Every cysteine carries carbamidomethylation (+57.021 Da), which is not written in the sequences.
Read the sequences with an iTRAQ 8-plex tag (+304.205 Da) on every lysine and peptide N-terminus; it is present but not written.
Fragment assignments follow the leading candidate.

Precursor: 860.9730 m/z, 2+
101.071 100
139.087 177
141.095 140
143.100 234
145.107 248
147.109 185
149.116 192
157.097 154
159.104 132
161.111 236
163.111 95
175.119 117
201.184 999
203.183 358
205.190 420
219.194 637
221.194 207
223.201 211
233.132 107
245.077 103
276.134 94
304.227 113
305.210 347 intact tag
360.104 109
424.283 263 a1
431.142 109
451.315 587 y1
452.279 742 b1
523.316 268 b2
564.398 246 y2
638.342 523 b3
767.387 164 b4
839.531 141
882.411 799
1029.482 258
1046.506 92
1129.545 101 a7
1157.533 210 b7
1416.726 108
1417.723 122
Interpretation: FADENFELK (prob. 99%)
Chemical formula: C65[13C]14H121N17[15N]2O23
Theoretical neutral mass: 1719.9293 Da
Precursor error: +1.2 ppm
Matched intensity: 33%
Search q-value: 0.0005
From protein: Peptidyl-prolyl cis-trans isomerase (PHATR_18458, B5Y4H4)
Protein positions: 113-121
Protein's organism: Phaeodactylum tricornutum
Residues whose order the peaks leave open: N5-E7

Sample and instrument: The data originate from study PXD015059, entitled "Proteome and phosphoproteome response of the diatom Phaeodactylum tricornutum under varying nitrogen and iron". Source species: Phaeodactylum tricornutum. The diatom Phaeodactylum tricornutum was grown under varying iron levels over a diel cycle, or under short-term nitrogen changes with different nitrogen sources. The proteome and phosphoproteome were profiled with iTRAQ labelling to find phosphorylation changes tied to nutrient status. The enzyme used for digestion was trypsin. Acquisition was done on LTQ Orbitrap Velos.